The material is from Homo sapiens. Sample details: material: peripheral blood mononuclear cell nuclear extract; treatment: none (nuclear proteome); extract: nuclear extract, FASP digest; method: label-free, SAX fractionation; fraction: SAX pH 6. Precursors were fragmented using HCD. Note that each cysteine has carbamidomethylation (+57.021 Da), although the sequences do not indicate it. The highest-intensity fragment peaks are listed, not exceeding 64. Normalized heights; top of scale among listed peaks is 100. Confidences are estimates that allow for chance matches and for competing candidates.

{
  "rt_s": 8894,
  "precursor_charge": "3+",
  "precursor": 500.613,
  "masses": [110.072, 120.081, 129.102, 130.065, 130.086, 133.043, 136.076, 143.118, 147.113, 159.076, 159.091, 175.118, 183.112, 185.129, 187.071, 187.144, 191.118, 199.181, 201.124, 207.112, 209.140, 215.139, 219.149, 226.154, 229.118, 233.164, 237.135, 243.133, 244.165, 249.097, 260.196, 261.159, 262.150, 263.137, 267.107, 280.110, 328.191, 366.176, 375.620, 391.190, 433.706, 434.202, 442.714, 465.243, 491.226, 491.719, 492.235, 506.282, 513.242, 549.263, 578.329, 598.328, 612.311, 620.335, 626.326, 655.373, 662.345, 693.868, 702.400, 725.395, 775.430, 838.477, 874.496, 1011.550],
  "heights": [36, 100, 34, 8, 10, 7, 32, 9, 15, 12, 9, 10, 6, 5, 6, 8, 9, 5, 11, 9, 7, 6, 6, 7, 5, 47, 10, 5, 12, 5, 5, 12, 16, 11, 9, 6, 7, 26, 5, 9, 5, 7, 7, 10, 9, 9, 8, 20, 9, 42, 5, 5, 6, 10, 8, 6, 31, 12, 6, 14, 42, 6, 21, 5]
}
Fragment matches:
mz,ion
175.118,y1 +R
262.150,y2 +S
391.190,y3 +E
492.235,y4 +T
549.263,y5 +G
662.345,y6 +L
775.430,y7 +L
874.496,y8 +V
1011.550,y9 +H
506.282,y9++
620.335,y11++ +VE
693.868,y12++ +F
261.159,b2 +LF
626.326,b5 +VEH
725.395,b6 +V
838.477,b7 +L
233.164,a2
598.328,a5
159.076,internal-GT
201.124,internal-VE-CO
209.140,internal-HV-CO
229.118,internal-VE
237.135,internal-HV
249.097,internal-EH-H2O
267.107,internal-EH
366.176,internal-VEH
465.243,internal-VEHV
513.242,internal-FVEH
110.072,H immonium
120.081,F immonium
Proposed peptide: LFVEHVLLGTESR (prob. 99%)
Modified residues: none | Monoisotopic mass: 1498.8144 Da | Explained intensity: 65% | Protein match: E3 ubiquitin-protein ligase RNF213 (RNF213, Q63HN8)